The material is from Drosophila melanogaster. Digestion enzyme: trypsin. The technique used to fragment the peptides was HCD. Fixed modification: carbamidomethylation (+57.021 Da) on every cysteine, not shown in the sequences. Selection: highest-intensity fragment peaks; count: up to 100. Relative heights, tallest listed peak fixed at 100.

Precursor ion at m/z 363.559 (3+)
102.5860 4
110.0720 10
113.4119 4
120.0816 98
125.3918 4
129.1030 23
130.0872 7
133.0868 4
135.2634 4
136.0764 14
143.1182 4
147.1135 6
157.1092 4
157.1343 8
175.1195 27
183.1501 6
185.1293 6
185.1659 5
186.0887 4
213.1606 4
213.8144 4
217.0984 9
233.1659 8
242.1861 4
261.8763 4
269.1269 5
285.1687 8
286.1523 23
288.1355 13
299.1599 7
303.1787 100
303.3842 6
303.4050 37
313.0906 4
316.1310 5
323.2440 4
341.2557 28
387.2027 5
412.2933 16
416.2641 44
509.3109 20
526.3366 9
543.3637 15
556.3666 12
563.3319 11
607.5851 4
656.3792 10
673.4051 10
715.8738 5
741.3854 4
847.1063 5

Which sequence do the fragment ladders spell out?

With a charge of 3+, the precursor at m/z 363.559 amounts to 1087.655 Da as a neutral molecule.

In the y series, reading runs from the C-terminus and begins at water plus a proton (19.018):
y1 175.1195: +156.1017 = R
y2 303.1787: +128.0592 = Q
y3 416.2641: +113.0854 = L/I
y4 563.3319: +147.0678 = F
How far from the last y ion to MH+? 525.33 = unidentified residues

The b-ion series, read from the N-terminus, with a start of 1.007 (one proton):
b2 242.1861: +241.1788 = a gap, perhaps K + L/I
b3 341.2557: +99.0696 = V
b4 412.2933: +71.0376 = A
b5 526.3366: +114.0433 = N
b6 673.4051: +147.0685 = F
MH+ - H2O - last b ion: 397.25 = unidentified residues

Together the steps give {241.1788}VANFLQR, with each open stretch written as its mass. I and L are not distinguished.

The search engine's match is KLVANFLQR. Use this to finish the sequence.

KL accounts for the 241.1788 gap (calc. 241.179).
Calculated mass 1087.650 Da; observed 1087.655 Da.

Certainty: confident
Explained peaks: y2 (303.1787); Imm-F (120.0816); y3 (416.2641); b3 (341.2557); y1 (175.1195); y2-NH3 (286.1523); b5-NH3 (509.3109); b4 (412.2933); y4 (563.3319); b6 (673.4051); b6-NH3 (656.3792); b5 (526.3366); y2-H2O (285.1687); int(LV-CO) (185.1659); int(LV) (213.1606); b3-H2O (323.2440); int(AN) (186.0887); b2 (242.1861); y1-H2O (157.1092)